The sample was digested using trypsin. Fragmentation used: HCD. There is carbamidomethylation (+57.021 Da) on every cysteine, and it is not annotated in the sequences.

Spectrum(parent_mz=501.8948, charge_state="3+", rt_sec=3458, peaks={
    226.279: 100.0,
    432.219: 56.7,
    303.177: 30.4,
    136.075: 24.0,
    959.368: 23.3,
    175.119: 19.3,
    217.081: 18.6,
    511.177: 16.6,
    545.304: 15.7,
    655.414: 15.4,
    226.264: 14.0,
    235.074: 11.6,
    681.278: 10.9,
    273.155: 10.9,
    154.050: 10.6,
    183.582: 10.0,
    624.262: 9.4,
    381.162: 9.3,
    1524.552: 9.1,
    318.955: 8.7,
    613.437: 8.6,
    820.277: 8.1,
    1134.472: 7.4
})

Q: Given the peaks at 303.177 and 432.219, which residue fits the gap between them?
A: Peak-to-peak difference 129.042; matches glutamate (E), residue mass 129.043.

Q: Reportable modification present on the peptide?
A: None to report.

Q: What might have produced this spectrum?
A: DEEHIGYDIEGAR
Match probability: 0.99
Alternatives: none close

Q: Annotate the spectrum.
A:
ion	m/z
imm Y	136.08
y1	175.12
a2	217.08
y5++	273.16
y3	303.18
y4	432.22
b4	511.18
y5	545.30
b5	624.26
b6	681.28
b8	959.37